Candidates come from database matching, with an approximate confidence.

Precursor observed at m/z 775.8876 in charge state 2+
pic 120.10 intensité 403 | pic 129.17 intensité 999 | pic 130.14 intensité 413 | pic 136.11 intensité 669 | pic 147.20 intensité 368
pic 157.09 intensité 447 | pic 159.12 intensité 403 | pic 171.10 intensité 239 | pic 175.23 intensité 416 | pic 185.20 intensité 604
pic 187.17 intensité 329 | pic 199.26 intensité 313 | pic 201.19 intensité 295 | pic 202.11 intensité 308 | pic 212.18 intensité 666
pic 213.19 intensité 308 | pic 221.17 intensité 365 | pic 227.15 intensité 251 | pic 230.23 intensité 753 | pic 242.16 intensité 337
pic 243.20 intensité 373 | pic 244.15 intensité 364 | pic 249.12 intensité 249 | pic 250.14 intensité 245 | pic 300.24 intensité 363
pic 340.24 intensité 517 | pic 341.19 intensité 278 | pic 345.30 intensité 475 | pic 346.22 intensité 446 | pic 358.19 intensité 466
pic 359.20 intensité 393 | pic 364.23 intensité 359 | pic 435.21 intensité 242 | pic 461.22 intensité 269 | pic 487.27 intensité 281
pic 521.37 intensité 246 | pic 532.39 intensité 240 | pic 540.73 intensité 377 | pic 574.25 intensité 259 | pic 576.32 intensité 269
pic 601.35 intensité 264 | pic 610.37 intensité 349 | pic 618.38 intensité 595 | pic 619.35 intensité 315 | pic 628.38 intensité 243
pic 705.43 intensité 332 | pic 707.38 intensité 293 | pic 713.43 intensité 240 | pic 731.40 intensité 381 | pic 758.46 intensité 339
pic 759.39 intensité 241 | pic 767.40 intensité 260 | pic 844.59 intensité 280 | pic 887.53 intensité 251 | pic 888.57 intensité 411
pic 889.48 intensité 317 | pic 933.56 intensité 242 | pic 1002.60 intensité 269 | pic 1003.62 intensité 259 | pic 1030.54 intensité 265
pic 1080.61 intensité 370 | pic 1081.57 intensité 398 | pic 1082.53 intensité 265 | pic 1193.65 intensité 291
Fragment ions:
129.17 b1
136.11 imm. Y
202.11 a2
212.18 b2-H2O
230.23 b2
340.24 b3-H2O
358.19 b3
487.27 y8^2
521.37 b4
601.35 y5-NH3
618.38 y5
619.35 y5 M+1
707.38 b6
713.43 y6-H2O
731.40 y6
844.59 y7
933.56 b8
1030.54 y9
1193.65 y10
Suggested sequence: [+57.0215]-ATQYGELLKNDEL - probable, 85%
Modifications: carbamidomethylation on the N-terminus
Molecular formula: C67H107N17O25
Error: -1.1 ppm
Share of listed intensity explained: 35%
Bonds covered: 8 of 12
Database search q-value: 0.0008
Protein match: Reticulocalbin-3 (A0A913XEB8)
Position in protein: 303-315

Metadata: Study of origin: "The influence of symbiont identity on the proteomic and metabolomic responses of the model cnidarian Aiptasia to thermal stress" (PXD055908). Source species: Exaiptasia diaphana. Recorded for this sample: material: host tissue fraction (symbionts removed). Enzyme: trypsin. Spectra were acquired by HCD fragmentation; the instrument was Orbitrap Fusion Lumos. Fragment masses are of low resolution, good to about 0.5 m/z.